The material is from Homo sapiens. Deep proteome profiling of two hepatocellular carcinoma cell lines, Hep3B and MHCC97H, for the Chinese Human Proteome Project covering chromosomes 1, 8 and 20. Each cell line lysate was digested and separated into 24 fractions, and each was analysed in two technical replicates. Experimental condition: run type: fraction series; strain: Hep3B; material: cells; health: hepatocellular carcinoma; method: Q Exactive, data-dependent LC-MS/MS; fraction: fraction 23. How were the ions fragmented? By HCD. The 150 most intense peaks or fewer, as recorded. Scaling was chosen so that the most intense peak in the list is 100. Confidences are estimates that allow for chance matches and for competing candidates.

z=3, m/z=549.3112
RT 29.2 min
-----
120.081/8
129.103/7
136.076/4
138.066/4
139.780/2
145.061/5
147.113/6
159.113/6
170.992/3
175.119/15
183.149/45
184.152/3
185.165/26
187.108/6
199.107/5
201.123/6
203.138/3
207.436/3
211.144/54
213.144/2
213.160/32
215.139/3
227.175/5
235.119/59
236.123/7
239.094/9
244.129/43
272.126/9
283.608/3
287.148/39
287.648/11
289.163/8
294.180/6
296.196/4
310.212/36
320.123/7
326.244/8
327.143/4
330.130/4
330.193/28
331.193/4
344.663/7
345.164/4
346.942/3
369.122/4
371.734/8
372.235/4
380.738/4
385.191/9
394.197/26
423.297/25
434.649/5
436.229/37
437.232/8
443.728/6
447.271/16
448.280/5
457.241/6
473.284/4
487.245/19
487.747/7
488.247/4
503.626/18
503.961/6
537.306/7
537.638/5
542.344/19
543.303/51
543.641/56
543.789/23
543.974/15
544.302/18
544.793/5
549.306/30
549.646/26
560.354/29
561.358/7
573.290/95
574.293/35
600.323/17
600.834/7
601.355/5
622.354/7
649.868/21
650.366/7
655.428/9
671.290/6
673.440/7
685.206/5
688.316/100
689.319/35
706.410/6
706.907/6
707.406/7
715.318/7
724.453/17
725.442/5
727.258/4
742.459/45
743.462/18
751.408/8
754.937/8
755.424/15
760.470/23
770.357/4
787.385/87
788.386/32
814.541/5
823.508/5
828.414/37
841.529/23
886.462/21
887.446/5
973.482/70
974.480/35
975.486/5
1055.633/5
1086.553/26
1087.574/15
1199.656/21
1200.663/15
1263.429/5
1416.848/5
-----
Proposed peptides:
1) HPLVLLSVVDHFNR (confident)
Chemical formula: C76H120N22O19
Share of listed intensity explained: 80%
Bond coverage: 13 of 13
From protein: 26S proteasome non-ATPase regulatory subunit 7 (PSMD7, P51665)
Residues: 12-25
Organism: Homo sapiens
Precursor neutral mass: 1644.912 Da
Order not shown by the fragments: none
Assigned peaks: 175.12 (y1) | 289.16 (y2) | 436.23 (y3) | 573.29 (y4) | 287.15 (y4(2+)) | 688.32 (y5) | 344.66 (y5(2+)) | 787.39 (y6) | 394.20 (y6(2+)) | 886.46 (y7) | 443.73 (y7(2+)) | 973.48 (y8) | 487.25 (y8(2+)) | 1086.55 (y9) | 543.79 (y9(2+)) | 1199.66 (y10) | 600.32 (y10(2+)) | 649.87 (y11(2+)) | 706.41 (y12(2+)) | 754.94 (y13(2+)) | 503.63 (y13(3+)) | 235.12 (b2) | 447.27 (b4) | 560.35 (b5) | 673.44 (b6) | 760.47 (b7) | 380.74 (b7(2+)) | 671.29 (y5-17) | 770.36 (y6-17) | 385.19 (y6-18(2+)) | 330.19 (b3-18) | 542.34 (b5-18) | 655.43 (b6-18) | 742.46 (b7-18) | 371.73 (b7-18(2+)) | 841.53 (b8-18) | 1055.63 (b10-18) | 543.30 (p-18(3+)) | 543.64 (p-17(3+)) | 159.11 (int. SV-28) | 183.15 (int. PL-28) | 185.17 (int. LV-28) | 187.11 (int. SV) | 201.12 (int. LS) | 211.14 (int. PL) | 213.16 (int. LV) | 227.18 (int. LL) | 310.21 (int. PLV) | 326.24 (int. LVL) | 423.30 (int. PLVL) | 120.08 (imm. F) | 184.15 (int. PL-28 M+1) | 236.12 (b2 M+1) | 287.65 (y4(2+) M+1) | 331.19 (b3-18 M+1) | 345.16 (y5(2+) M+1) | 372.24 (b7-18(2+) M+1) | 437.23 (y3 M+1) | 487.75 (y8(2+) M+1) | 488.25 (y8(2+) M+2) | 503.96 (y13(3+) M+1) | 543.97 (p-17(3+) M+1) | 561.36 (b5 M+1) | 574.29 (y4 M+1) | 650.37 (y11(2+) M+1) | 689.32 (y5 M+1) | 706.91 (y12(2+) M+1) | 707.41 (y12(2+) M+2) | 743.46 (b7-18 M+1) | 788.39 (y6 M+1) | 974.48 (y8 M+1) | 975.49 (y8 M+2) | 1200.66 (y10 M+1)